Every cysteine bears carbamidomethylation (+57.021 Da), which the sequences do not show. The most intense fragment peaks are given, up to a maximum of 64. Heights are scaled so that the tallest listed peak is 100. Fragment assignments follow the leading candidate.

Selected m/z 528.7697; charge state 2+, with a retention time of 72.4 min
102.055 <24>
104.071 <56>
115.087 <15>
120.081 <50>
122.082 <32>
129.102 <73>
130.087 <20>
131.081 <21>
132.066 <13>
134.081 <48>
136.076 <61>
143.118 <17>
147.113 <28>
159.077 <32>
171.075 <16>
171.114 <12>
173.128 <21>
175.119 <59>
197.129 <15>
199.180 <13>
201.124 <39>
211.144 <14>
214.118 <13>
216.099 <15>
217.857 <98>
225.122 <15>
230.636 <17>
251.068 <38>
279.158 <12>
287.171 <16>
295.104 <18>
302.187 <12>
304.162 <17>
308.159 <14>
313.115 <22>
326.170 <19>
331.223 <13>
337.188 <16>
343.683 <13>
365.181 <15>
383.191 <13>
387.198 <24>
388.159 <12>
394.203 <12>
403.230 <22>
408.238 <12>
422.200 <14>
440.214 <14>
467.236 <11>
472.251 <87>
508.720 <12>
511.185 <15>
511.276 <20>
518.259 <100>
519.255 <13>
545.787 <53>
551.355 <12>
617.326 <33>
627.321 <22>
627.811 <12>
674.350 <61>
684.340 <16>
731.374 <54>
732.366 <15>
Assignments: {"175.119": "y1 +R", "304.162": "y2 +E", "403.230": "y3 +V", "518.259": "y4 +D", "617.326": "y5 +V", "674.350": "y6 +G", "731.374": "y7 +G", "225.122": "b2 +[Gln->pyro-Glu]-QL", "326.170": "b3 +T", "383.191": "b4 +G", "440.214": "b5 +G", "308.159": "b3-18", "365.181": "b4-18", "422.200": "b5-18", "197.129": "a2", "214.118": "GGV internal", "216.099": "TGG internal", "102.055": "immonium E"}
Possible peptides:
* [Gln->pyro-Glu]-QLTGGVDVER: 99%
Chemical formula: C44H73N13O17 | Theoretical neutral mass: 1055.5247 Da | Precursor error: +0.1 ppm | Explained intensity: 30% | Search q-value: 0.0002 | Protein: Eukaryotic translation initiation factor 4 gamma 3 (EIF4G3, O43432) | Measured neutral mass: 1055.525 Da | Residues the ladder does not order: Q1-L2

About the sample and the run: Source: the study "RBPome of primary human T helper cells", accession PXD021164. Source organism: Homo sapiens. Experimental condition: material: induced regulatory CD4+ T cells; treatment: UV crosslinking; extract: oligo-dT RNA interactome capture eluate, RNase treated. Proteolysis: trypsin. Spectra were acquired by HCD fragmentation; the instrument was Q Exactive HF.